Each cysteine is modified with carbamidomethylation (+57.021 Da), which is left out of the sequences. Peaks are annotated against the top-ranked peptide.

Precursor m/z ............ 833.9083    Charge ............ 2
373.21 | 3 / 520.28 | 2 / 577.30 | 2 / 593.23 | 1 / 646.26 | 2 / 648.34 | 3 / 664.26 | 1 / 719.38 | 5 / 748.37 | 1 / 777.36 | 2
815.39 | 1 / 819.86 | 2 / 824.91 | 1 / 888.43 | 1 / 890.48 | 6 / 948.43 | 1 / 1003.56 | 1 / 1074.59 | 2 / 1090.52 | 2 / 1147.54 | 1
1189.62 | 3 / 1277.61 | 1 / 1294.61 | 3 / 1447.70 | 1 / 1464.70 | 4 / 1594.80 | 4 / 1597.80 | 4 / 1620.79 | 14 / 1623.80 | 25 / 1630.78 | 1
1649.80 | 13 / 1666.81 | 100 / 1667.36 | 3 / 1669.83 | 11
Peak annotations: 373.21 [y(3) +PEK] | 520.28 [y(4) +F] | 577.30 [y(5) +G] | 648.34 [y(6) +A] | 719.38 [y(7) +A] | 890.48 [y(8) +K[Carbamyl]] | 1003.56 [y(9) +L] | 1074.59 [y(10) +A] | 1189.62 [y(11) +D] | 1464.70 [y(14) +GSM] | 593.23 [b(6)] | 664.26 [b(7) +A] | 777.36 [b(8) +L] | 948.43 [b(9) +K[Carbamyl]] | 1090.52 [b(11) +AA] | 1147.54 [b(12) +G] | 1294.61 [b(13) +F] | 1447.70 [y(14)-NH3] | 646.26 [b(7)-H2O] | 824.91 [prec-H2O(2+)] | 1666.81 [prec]
ID: TTGSMDALK[Carbamyl]AAGFPEK - fairly high, 90%
Modifications: carbamylation on K9
Monoisotopic mass: 1665.8032 Da
Intensity explained: 64%
Bond coverage: 10 of 15
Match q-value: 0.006
Species: Escherichia coli
Measured neutral mass: 1665.802 Da

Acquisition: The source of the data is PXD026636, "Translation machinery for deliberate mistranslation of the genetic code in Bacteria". Sample organism: Escherichia coli. The study examines whether an unusual prolyl-tRNA synthetase isoform (ProRSx) and its tRNA (tRNAProA), found mainly in plant-pathogenic Streptomyces, let cells read GCU alanine codons as proline. A GFP-mCherry reporter protein was purified from Escherichia coli and analysed by mass spectrometry to detect Ala→Pro substitutions. Affinity-purified GFP-mCherry from E. coli; reduction, alkylation, trypsin and chymotrypsin digestion; nanoElute nanoLC on 15 cm C18 column, 21 min gradient; timsTOF Pro with trapped ion mobility. Recorded for this sample: material: affinity-purified GFP-mCherry reporter protein; extract: trypsin and chymotrypsin digest. The proteins underwent trypsin digestion. Run on timsTOF Pro.